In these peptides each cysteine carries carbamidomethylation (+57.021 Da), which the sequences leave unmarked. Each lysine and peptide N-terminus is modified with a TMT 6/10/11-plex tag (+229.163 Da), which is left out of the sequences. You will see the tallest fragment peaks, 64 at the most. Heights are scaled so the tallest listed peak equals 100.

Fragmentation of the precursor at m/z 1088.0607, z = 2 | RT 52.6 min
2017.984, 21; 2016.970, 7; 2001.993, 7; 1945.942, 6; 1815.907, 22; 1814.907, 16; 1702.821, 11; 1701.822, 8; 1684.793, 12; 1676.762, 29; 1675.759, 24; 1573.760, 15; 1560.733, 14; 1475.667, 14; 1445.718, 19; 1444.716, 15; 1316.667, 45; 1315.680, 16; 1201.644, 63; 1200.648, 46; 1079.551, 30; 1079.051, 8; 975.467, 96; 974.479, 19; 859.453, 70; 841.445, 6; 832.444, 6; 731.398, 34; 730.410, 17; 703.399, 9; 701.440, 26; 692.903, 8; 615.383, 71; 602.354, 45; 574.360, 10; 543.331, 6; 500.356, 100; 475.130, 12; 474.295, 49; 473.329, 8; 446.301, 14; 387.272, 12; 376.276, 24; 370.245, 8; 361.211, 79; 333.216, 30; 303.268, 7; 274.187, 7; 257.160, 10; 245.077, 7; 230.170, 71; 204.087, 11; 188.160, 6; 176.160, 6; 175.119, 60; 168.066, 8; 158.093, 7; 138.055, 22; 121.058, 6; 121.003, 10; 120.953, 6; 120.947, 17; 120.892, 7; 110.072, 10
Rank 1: MLQEEDLIDEDDILVR [99%]
Mods: only the fixed ones
Elemental formula: C90[13C]4H156N21[15N]O34S
Theoretical neutral mass: 2174.0980 Da
Precursor mass error: +4.1 ppm
Bond coverage: 14 of 15
Protein match: Complement C4-B (C4b, P01029)
Species: Mus musculus
Measured neutral mass: 2174.107 Da
Termini: one end was not made by the enzyme
What each peak is: 158.09 is y1-17 | 175.12 is y1 | 230.17 is intact tag | 245.08 is int. ED | 257.16 is y2-17 | 274.19 is y2 | 333.22 is a1 | 361.21 is b1 | 370.25 is y3-17 | 387.27 is y3 | 446.30 is a2 | 474.30 is b2 | 475.13 is int. DEDD | 500.36 is y4 | 574.36 is a3 | 602.35 is b3 | 615.38 is y5 | 703.40 is a4 | 730.41 is y6 | 731.40 is b4 | 841.45 is y7-18 | 859.45 is y7 | 974.48 is y8 | 975.47 is b6 | 1079.05 is precursor-18^2+ | 1079.55 is precursor-17^2+ | 1200.65 is y10 | 1201.64 is b8 | 1315.68 is y11 | 1316.67 is b9 | 1444.72 is y12 | 1445.72 is y12 13C | 1560.73 is b11 | 1573.76 is y13 | 1675.76 is b12 | 1676.76 is b12 13C | 1684.79 is y14-17 | 1701.82 is y14 | 1702.82 is y14 13C | 1814.91 is y15 | 1815.91 is y15 13C

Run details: Biological source: Mus musculus. Sample details: strain: NOD; fraction: HiRIEF fraction 02. Proteins were subjected to digestion with trypsin. The peptide ions were fragmented by HCD; the mass spectrometer was Q Exactive HF.